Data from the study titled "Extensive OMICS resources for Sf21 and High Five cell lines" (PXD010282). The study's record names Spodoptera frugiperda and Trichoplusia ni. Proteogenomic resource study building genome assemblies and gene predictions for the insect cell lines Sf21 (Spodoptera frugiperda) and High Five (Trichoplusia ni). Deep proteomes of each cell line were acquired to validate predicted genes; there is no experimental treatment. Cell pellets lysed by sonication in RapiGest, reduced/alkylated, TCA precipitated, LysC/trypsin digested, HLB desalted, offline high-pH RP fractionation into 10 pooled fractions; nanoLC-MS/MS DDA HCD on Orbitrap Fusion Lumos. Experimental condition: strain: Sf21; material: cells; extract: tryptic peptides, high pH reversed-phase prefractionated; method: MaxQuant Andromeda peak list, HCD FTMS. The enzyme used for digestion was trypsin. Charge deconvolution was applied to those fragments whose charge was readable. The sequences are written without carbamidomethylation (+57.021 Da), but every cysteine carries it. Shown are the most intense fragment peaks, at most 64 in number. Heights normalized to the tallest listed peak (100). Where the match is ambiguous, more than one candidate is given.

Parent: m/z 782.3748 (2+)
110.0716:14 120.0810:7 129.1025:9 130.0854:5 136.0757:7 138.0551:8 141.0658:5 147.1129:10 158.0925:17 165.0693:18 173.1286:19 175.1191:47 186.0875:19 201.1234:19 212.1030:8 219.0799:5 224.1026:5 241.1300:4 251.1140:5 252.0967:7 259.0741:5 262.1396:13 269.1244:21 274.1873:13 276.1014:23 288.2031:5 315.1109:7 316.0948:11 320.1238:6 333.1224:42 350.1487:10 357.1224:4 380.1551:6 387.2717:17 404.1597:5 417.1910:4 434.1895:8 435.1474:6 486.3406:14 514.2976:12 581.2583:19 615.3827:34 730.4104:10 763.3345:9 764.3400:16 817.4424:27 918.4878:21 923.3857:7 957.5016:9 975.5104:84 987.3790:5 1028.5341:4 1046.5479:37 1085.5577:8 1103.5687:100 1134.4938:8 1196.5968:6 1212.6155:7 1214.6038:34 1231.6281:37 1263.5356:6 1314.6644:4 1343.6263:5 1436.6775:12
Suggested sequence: NAM(+15.99)QGAGTSDEVLVR
Conf.: confident, 99%
Monoisotopic mass: 1562.7359 Da | Share of listed intensity explained: 66% | Bonds covered: 13 of 14 | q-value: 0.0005 | Protein match: Annexin (LOC118269061, A0A9R0EK42) | Location: 262-276 | Organism: Spodoptera frugiperda | Order not shown by the fragments: N1-A2
Fragment ions:
y11 1103.57
y9 975.51
y1 175.12
b3 333.12
y12 1231.63
y10 1046.55
y5 615.38
y12-NH3 1214.60
y7 817.44
M(+15.99)Q internal 276.10
b3-CH4SO 269.12
y8 918.49
b2 186.09
y3 387.27
a2 158.09
y4 486.34
y2 274.19
b3-NH3 316.09
y6 730.41
y9-H2O 957.50
y11-H2O 1085.56
b3-H2O 315.11
AM(+15.99)QG internal 404.16
AM(+15.99) internal 219.08
y10-H2O 1028.53
y13-CH4SO 1314.66